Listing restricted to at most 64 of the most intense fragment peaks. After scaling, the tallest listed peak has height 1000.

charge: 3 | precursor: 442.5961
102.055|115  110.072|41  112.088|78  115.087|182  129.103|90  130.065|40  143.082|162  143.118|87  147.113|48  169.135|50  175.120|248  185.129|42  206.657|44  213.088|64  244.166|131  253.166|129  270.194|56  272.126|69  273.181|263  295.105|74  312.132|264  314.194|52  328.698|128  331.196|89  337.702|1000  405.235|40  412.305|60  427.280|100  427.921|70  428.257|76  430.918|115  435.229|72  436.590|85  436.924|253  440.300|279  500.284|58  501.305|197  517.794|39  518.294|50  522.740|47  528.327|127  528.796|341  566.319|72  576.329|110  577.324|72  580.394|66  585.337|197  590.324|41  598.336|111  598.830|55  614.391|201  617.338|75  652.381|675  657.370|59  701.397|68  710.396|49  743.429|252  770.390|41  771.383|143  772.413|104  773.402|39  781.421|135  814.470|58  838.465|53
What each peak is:
ion	m/z
y(1)	175.120
y(4)²⁺	273.181
y(5)²⁺	337.702
y(8)²⁺	500.284
y(9)²⁺	528.796
b(2)	270.194
b(4)	440.300
b(6)	652.381
b(7)	781.421
b(10)²⁺	576.329
y(2)-NH3	314.194
y(3)-NH3	427.280
y(4)-NH3	528.327
y(5)-NH3	657.370
y(5)-H2O²⁺	328.698
y(7)-NH3²⁺	435.229
y(10)-NH3²⁺	598.336
b(2)-NH3	253.166
a(4)	412.305
precursor-H2O³⁺	436.590
precursor-NH3³⁺	436.924
PD internal	213.088
imm. E	102.055
imm. R-NH3	112.088
Hits:
#1 LRGLPDETLRR (near certain)
PTMs: none
Molecular formula: C56H100N20O17
Monoisotopic mass: 1324.7575 Da
Precursor error: +6.7 ppm
Intensity explained: 56%
Cleavages seen: 6 of 10
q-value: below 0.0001
From protein: HD domain protein (DVU_2903, Q727F2)
Taxon: Nitratidesulfovibrio vulgaris
Measured neutral mass: 1324.766 Da
Residues the ladder does not order: L1-R2, P5-D6, T8-R10

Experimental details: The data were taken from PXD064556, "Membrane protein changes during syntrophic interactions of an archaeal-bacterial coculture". Species listed for the study: Nitratidesulfovibrio vulgaris str. Hildenborough and Methanococcus maripaludis S2. The sample: material: whole cells; medium: CCMA medium, anaerobic, 37 °C; time: stationary phase. Proteolytic enzyme: trypsin. The spectra come from Orbitrap Exploris 480, and fragmentation was by HCD.